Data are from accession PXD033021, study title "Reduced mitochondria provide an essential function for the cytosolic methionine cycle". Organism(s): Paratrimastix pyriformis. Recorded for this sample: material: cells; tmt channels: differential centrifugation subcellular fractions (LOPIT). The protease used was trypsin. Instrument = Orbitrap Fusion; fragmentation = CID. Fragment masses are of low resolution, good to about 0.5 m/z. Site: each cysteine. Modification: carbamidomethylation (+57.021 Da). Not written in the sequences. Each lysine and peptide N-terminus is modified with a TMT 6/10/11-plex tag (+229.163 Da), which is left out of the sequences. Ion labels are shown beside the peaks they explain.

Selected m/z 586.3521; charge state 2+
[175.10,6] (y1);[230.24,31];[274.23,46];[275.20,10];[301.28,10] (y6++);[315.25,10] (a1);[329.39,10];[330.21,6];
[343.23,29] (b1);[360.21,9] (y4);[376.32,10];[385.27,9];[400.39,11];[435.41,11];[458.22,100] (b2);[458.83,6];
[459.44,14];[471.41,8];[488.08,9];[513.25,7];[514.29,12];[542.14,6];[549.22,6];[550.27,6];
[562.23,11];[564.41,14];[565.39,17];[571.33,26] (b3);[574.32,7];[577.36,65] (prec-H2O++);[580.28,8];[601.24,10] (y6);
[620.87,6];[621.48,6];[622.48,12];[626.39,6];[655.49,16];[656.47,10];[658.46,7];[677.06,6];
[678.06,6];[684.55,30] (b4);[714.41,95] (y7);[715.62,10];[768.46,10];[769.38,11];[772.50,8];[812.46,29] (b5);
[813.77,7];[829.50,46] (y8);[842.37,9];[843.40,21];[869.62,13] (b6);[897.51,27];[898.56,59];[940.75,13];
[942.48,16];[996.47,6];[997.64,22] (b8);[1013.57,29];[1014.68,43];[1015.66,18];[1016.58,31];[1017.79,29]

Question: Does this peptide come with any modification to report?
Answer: No, there is none to report.

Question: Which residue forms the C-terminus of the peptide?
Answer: That is arginine (R).

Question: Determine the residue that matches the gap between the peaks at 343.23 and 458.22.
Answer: Difference 114.99, in line with aspartate (D) (residue mass 115.03).

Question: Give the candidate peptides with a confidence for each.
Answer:
- IDLLQGAGR: 99%

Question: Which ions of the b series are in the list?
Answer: b1, b2, b3, b4, b5, b6 and b8.

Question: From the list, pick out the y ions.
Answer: y1, y4, y6, y7 and y8.

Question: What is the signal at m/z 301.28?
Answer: The annotation at m/z 301.28 is y6++, which stands for the last 6 residues (LQGAGR), charge 2+.

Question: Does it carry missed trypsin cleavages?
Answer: None present.